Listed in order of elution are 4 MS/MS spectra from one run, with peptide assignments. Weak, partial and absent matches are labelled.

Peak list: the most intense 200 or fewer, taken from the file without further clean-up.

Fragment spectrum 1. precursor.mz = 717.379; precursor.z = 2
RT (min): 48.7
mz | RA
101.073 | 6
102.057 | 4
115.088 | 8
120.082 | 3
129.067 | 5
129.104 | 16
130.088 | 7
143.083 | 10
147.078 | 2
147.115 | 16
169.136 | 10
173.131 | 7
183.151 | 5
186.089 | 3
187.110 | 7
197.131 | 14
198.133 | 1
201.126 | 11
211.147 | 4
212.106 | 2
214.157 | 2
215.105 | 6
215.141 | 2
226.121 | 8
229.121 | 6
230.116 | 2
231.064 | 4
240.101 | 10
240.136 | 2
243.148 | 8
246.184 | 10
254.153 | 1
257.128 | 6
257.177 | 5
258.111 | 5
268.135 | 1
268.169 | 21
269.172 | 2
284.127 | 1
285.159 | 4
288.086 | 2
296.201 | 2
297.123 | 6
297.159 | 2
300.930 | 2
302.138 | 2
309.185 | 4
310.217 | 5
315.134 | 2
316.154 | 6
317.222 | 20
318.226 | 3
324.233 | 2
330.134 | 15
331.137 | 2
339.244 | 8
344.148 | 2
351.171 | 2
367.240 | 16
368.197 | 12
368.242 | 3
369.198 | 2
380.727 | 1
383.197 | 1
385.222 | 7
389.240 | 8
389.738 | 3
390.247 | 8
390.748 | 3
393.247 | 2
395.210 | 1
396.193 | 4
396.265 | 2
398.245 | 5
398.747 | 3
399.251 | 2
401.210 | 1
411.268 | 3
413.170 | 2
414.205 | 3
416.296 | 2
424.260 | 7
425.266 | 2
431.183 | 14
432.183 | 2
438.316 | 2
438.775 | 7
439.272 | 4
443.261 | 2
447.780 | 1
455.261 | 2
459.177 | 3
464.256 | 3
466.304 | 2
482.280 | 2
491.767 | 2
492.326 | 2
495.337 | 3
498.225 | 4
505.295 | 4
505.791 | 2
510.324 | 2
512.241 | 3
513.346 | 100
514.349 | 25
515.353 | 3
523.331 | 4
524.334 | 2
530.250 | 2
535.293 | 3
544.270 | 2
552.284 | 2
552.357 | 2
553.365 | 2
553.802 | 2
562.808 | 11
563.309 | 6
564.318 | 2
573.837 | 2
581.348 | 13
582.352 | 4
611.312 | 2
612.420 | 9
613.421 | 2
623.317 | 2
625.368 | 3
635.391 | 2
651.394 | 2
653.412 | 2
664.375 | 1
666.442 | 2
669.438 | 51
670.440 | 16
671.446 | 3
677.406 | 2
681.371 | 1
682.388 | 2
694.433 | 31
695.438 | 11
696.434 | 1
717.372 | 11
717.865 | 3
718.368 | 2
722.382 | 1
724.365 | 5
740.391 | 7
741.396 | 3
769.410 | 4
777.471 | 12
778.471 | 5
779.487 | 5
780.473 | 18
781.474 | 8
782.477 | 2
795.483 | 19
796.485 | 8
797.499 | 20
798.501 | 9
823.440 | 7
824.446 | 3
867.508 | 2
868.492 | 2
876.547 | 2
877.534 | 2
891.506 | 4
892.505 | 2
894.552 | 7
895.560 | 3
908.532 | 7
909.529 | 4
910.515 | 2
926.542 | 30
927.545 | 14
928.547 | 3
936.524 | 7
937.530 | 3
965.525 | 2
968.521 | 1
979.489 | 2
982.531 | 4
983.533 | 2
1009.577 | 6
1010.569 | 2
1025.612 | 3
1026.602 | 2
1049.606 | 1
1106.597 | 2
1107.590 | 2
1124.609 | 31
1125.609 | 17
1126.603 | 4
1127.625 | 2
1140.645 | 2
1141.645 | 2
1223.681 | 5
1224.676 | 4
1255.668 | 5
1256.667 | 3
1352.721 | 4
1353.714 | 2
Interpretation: N[Deamidated]GDPIIVTAGNYAK
Conf.: low
Peak annotations: 147.115 (y1); 552.284 (y5); 623.317 (y6); 724.365 (y7); 823.440 (y8); 936.524 (y9); 1049.606 (y10); 573.837 (y11^2); 288.086 (b3); 498.225 (b5); 611.312 (b6); 129.104 (y1-H2O); 130.088 (y1-NH3); 201.126 (y2-NH3); 717.372 (precursor^2); 824.446 (y8 13C); 937.530 (y9 13C)

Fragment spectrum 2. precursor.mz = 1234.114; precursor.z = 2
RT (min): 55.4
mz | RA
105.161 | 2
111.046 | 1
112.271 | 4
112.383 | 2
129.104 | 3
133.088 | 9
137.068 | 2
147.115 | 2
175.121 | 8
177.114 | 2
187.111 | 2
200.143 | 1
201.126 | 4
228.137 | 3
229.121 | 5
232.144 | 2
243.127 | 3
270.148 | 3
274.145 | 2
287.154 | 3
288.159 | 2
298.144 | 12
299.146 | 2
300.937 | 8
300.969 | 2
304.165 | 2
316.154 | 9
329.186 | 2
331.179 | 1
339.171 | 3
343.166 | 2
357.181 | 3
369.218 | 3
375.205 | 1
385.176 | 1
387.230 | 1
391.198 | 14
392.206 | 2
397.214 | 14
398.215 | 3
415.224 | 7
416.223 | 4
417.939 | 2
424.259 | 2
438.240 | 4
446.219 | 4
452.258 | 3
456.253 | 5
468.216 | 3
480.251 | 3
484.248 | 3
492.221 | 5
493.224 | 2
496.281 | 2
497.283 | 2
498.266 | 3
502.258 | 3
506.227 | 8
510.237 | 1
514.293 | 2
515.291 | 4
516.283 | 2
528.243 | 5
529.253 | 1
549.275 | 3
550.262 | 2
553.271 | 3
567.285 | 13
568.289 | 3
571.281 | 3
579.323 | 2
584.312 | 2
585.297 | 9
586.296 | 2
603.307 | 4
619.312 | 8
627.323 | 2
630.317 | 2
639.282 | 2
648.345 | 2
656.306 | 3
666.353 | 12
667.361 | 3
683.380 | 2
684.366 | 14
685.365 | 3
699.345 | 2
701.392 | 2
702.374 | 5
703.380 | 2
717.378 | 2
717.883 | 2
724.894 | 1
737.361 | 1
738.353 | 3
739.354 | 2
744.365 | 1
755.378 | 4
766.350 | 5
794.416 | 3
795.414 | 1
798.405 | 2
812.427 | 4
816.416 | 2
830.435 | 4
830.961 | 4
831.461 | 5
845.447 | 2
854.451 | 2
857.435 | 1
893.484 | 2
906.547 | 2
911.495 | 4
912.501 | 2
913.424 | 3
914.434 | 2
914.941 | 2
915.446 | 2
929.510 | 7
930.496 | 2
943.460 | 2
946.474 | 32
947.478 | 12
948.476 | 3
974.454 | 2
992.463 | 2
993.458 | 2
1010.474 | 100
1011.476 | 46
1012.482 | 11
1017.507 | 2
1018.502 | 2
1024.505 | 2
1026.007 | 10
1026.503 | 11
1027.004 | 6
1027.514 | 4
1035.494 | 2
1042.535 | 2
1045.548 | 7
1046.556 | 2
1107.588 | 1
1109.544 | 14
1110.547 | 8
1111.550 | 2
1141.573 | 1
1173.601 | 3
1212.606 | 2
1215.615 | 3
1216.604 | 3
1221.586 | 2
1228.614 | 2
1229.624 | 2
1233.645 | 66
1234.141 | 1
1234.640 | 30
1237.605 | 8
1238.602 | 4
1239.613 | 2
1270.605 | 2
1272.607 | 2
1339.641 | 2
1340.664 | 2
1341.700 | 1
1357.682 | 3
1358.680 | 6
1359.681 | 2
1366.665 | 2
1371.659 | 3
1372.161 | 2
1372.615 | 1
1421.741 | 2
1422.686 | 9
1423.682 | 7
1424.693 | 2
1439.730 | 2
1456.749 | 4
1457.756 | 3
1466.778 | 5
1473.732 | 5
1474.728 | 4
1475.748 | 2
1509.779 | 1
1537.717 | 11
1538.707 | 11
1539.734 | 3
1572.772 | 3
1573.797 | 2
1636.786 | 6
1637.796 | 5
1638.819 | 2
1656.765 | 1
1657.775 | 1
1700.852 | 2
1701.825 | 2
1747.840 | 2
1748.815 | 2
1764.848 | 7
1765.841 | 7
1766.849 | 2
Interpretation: DLSVSTVQVDGQQVPFM[Oxidation]LDSER via the M+1 peak
Conf.: very high
Elemental formula: C104H168N28O39S; Theoretical neutral mass: 2465.1744 Da
Peak annotations: 175.121 (y1); 304.165 (y2); 391.198 (y3); 506.227 (y4); 619.312 (y5); 766.350 (y6); 913.424 (y7); 1010.474 (y8); 1109.544 (y9); 1237.605 (y10); 1422.686 (y12); 1537.717 (y13); 1636.786 (y14); 1764.848 (y15); 229.121 (b2); 316.154 (b3); 415.224 (b4); 502.258 (b5); 603.307 (b6); 702.374 (b7); 830.435 (b8); 929.510 (b9); 1229.624 (b12); 1357.682 (b13); 1456.749 (b14); 946.474 (y8-CH4SO); 992.463 (y8-H2O); 1045.548 (y9-CH4SO); 1173.601 (y10-CH4SO); 1358.680 (y12-CH4SO); 1700.852 (y15-CH4SO); 298.144 (b3-H2O); 397.214 (b4-H2O); 484.248 (b5-H2O); 585.297 (b6-H2O); 684.366 (b7-H2O); 812.427 (b8-H2O); 911.495 (b9-H2O); 1439.730 (b14-NH3); 201.126 (a2); 387.230 (a4); 187.111 (int SV); 200.143 (int VQ-CO); 228.137 (int VQ); 270.148 (int VST-H2O); 274.145 (int SVS); 288.159 (int VST); 329.186 (int TVQ); 343.166 (int QVD); 299.146 (b3-H2O 13C); 392.206 (y3 13C); 398.215 (b4-H2O 13C); 416.223 (b4 13C); 586.296 (b6-H2O 13C); 685.365 (b7-H2O 13C); 703.380 (b7 13C); 912.501 (b9-H2O 13C); 914.434 (y7 13C); 947.478 (y8-CH4SO 13C); 948.476 (y8-CH4SO 13C2); 1011.476 (y8 13C); 1012.482 (y8 13C2); 1046.556 (y9-CH4SO 13C); 1110.547 (y9 13C); 1111.550 (y9 13C2); 1238.602 (y10 13C); 1239.613 (y10 13C2); 1359.681 (y12-CH4SO 13C); 1423.682 (y12 13C); 1424.693 (y12 13C2); 1457.756 (b14 13C); 1637.796 (y14 13C); 1765.841 (y15 13C); 1766.849 (y15 13C2)

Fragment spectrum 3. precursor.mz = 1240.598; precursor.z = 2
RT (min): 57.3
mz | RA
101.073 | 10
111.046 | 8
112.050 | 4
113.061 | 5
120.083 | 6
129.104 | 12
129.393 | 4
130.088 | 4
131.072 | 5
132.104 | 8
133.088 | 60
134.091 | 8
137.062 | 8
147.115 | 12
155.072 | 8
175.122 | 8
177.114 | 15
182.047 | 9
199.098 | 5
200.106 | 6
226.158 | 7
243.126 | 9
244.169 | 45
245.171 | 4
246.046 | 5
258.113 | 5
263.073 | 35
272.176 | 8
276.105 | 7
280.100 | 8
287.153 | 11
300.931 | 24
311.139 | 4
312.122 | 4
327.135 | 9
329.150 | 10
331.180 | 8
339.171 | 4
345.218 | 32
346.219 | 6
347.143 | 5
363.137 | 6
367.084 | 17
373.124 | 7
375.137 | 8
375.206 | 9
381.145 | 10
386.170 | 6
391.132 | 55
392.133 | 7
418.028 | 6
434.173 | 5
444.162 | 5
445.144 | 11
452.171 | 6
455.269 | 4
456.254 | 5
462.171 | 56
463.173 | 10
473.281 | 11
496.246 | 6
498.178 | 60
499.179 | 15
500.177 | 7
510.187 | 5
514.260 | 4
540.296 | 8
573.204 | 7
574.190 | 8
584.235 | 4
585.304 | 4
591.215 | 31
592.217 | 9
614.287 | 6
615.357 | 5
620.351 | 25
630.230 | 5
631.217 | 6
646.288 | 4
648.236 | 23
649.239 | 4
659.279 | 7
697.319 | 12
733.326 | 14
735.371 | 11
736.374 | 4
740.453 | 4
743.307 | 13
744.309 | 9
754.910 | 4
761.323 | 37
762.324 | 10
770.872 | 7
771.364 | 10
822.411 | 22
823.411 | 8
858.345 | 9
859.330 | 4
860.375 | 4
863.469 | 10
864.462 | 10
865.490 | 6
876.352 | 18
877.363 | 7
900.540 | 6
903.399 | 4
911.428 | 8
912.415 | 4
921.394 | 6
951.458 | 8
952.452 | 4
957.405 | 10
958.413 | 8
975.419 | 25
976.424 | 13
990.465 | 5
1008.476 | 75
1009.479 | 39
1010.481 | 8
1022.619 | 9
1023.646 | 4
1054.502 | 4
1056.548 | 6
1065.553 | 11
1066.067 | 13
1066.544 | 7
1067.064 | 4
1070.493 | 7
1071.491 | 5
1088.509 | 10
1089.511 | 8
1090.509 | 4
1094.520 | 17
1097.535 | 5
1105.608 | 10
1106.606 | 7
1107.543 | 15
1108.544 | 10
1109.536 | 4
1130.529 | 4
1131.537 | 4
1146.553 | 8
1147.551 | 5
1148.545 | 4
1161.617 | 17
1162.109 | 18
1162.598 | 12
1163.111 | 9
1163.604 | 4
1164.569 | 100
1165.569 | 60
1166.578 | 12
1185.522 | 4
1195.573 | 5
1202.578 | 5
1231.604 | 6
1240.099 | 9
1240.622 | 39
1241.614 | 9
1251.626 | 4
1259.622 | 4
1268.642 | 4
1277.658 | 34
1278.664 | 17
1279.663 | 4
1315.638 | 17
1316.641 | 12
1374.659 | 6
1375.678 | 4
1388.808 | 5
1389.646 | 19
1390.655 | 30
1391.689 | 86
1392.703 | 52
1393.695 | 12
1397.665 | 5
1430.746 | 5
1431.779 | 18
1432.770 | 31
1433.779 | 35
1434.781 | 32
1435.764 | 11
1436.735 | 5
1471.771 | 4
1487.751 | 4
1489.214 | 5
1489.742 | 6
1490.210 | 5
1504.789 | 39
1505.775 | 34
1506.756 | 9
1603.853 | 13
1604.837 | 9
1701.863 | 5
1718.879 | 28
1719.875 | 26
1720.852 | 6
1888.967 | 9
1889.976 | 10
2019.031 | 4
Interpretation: DM[Oxidation]QAEGIDVINLGVGESDFQTPK via the M+1 peak
Conf.: very high
Elemental formula: C105H167N27O40S; Theoretical neutral mass: 2478.1584 Da
Peak annotations: 147.115 (y1); 244.169 (y2); 345.218 (y3); 473.281 (y4); 620.351 (y5); 735.371 (y6); 822.411 (y7); 951.458 (y8); 1008.476 (y9); 1107.543 (y10); 1164.569 (y11); 1277.658 (y12); 1391.689 (y13); 1504.789 (y14); 1603.853 (y15); 1718.879 (y16); 1888.967 (y18); 263.073 (b2); 391.132 (b3); 462.171 (b4); 591.215 (b5); 648.236 (b6); 761.323 (b7); 876.352 (b8); 975.419 (b9); 1088.509 (b10); 1315.638 (b12); 129.104 (y1-H2O); 130.088 (y1-NH3); 226.158 (y2-H2O); 455.269 (y4-H2O); 456.254 (y4-NH3); 990.465 (y9-H2O); 1146.553 (y11-H2O); 1374.659 (y13-NH3); 1487.751 (y14-NH3); 1701.863 (y16-NH3); 327.135 (b3-CH4SO); 373.124 (b3-H2O); 444.162 (b4-H2O); 445.144 (b4-NH3); 573.204 (b5-H2O); 574.190 (b5-NH3); 584.235 (b6-CH4SO); 630.230 (b6-H2O); 631.217 (b6-NH3); 743.307 (b7-H2O); 858.345 (b8-H2O); 859.330 (b8-NH3); 911.428 (b9-CH4SO); 957.405 (b9-H2O); 1070.493 (b10-H2O); 1185.522 (b11-NH3); 363.137 (a3); 434.173 (a4); 733.326 (a7); 1231.604 (precursor-NH3^2); 1240.099 (precursor^2); 200.106 (int QA); 258.113 (int AEG); 276.105 (int M[Oxidation]Q); 311.139 (int QAE-H2O); 329.150 (int QAE); 347.143 (int M[Oxidation]QA); 386.170 (int QAEG); 101.073 (Q immonium); 120.083 (F immonium); 245.171 (y2 13C); 346.219 (y3 13C); 392.133 (b3 13C); 463.173 (b4 13C); 592.217 (b5 13C); 649.239 (b6 13C); 736.374 (y6 13C); 744.309 (b7-H2O 13C); 762.324 (b7 13C); 823.411 (y7 13C); 877.363 (b8 13C); 958.413 (b9-H2O 13C); 976.424 (b9 13C); 1009.479 (y9 13C); 1010.481 (y9 13C2); 1071.491 (b10-H2O 13C); 1089.511 (b10 13C); 1090.509 (b10 13C2); 1108.544 (y10 13C); 1147.551 (y11-H2O 13C); 1148.545 (y11-H2O 13C2); 1165.569 (y11 13C); 1166.578 (y11 13C2); 1278.664 (y12 13C); 1279.663 (y12 13C2); 1316.641 (b12 13C); 1392.703 (y13 13C); 1393.695 (y13 13C2); 1719.875 (y16 13C); 1889.976 (y18 13C)

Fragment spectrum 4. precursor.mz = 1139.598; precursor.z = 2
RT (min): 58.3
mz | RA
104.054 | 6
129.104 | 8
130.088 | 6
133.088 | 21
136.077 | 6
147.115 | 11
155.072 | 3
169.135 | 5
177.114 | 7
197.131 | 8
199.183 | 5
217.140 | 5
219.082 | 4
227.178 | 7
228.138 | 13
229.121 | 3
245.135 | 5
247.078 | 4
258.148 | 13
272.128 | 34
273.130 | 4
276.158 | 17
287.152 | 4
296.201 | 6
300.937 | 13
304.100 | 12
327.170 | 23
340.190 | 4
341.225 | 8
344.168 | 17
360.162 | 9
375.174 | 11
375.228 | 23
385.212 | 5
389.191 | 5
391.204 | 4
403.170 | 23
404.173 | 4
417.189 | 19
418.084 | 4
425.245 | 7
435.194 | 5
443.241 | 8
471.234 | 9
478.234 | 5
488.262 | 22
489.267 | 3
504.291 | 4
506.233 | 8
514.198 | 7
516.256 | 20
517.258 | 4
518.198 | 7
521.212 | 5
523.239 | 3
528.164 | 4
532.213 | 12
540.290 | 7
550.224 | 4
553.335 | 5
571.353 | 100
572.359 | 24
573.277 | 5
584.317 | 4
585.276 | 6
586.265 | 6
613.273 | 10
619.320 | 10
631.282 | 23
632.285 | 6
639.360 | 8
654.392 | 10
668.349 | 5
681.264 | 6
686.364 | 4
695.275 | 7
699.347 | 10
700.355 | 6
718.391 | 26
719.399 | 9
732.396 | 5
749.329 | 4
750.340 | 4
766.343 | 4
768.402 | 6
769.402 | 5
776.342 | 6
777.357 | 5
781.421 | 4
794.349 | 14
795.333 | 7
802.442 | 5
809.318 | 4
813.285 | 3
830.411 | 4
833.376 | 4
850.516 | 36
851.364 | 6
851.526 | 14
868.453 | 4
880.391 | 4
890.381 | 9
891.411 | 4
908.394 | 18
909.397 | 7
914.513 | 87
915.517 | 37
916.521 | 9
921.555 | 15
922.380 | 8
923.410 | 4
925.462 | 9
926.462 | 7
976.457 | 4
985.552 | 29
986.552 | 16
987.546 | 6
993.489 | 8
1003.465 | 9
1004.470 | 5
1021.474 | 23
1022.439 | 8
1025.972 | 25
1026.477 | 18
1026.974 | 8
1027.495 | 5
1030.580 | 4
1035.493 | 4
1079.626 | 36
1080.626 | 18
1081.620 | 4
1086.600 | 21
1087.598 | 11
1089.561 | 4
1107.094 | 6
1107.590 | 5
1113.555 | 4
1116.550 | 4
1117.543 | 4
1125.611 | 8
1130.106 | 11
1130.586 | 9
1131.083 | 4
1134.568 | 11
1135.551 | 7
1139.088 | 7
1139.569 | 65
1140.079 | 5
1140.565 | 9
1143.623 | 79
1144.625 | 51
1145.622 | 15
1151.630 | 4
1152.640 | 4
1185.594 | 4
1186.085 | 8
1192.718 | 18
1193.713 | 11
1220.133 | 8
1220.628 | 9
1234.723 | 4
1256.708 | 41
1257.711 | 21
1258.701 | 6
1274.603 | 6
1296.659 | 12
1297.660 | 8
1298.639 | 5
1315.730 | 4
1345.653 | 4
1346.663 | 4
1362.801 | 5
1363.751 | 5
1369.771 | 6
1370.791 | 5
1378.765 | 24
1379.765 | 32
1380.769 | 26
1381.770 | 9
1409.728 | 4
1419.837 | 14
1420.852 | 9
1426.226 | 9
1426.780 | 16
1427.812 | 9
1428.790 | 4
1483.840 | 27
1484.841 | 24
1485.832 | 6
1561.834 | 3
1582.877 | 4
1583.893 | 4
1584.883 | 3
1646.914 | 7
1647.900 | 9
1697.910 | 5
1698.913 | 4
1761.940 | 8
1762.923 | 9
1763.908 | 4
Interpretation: VGDMIDYGGLLGTAPVM[Oxidation]PVVEK via the M+1 peak
Conf.: very high
Elemental formula: C101H165N23O32S2; Theoretical neutral mass: 2276.1432 Da; Protein's organism: Leuconostoc gasicomitatum
Peak annotations: 147.115 (y1); 276.158 (y2); 375.228 (y3); 571.353 (y5); 718.391 (y6); 914.513 (y8); 985.552 (y9); 1086.600 (y10); 1143.623 (y11); 1256.708 (y12); 1483.840 (y15); 1646.914 (y16); 1761.940 (y17); 1089.561 (y21^2); 272.128 (b3); 403.170 (b4); 516.256 (b5); 631.282 (b6); 794.349 (b7); 851.364 (b8); 908.394 (b9); 1021.474 (b10); 1134.568 (b11); 130.088 (y1-NH3); 258.148 (y2-H2O); 654.392 (y6-CH4SO); 850.516 (y8-CH4SO); 921.555 (y9-CH4SO); 1079.626 (y11-CH4SO); 1125.611 (y11-H2O); 1419.837 (y15-CH4SO); 613.273 (b6-H2O); 776.342 (b7-H2O); 890.381 (b9-H2O); 1003.465 (b10-H2O); 1116.550 (b11-H2O); 1345.653 (b14-H2O); 129.104 (a2); 375.174 (a4); 488.262 (a5); 993.489 (a10); 1107.094 (precursor-CH4SO^2); 1130.586 (precursor-NH3^2); 1139.088 (precursor^2); 169.135 (int PV-CO); 197.131 (int PV); 199.183 (int LL-CO); 217.140 (int MI-CO); 219.082 (int DM-CO); 227.178 (int LL); 228.138 (int GGL); 229.121 (int ID); 245.135 (int MI); 247.078 (int DM); 296.201 (int PVV); 304.100 (int GDM); 327.170 (int GTAP); 341.225 (int GGLL); 344.168 (int PVM[Oxidation]); 360.162 (int DMI); 391.204 (int YGGL); 417.189 (int GDMI); 425.245 (int PVVE); 443.241 (int VM[Oxidation]PV); 540.290 (int PVM[Oxidation]PV); 639.360 (int PVM[Oxidation]PVV); 104.054 (M immonium); 136.077 (Y immonium); 273.130 (b3 13C); 404.173 (b4 13C); 489.267 (a5 13C); 517.258 (b5 13C); 572.359 (y5 13C); 632.285 (b6 13C); 719.399 (y6 13C); 851.526 (y8-CH4SO 13C); 909.397 (b9 13C); 915.517 (y8 13C); 916.521 (y8 13C2); 986.552 (y9 13C); 1004.470 (b10-H2O 13C); 1080.626 (y11-CH4SO 13C); 1081.620 (y11-CH4SO 13C2); 1087.598 (y10 13C); 1107.590 (precursor-CH4SO^2 13C); 1131.083 (precursor-NH3^2 13C); 1144.625 (y11 13C); 1145.622 (y11 13C2); 1257.711 (y12 13C); 1346.663 (b14-H2O 13C); 1420.852 (y15-CH4SO 13C); 1484.841 (y15 13C); 1485.832 (y15 13C2)

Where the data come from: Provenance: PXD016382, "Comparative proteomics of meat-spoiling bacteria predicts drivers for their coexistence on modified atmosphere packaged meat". Digestion enzyme: trypsin. Recorded with HCD fragmentation (instrument: Q Exactive HF-X).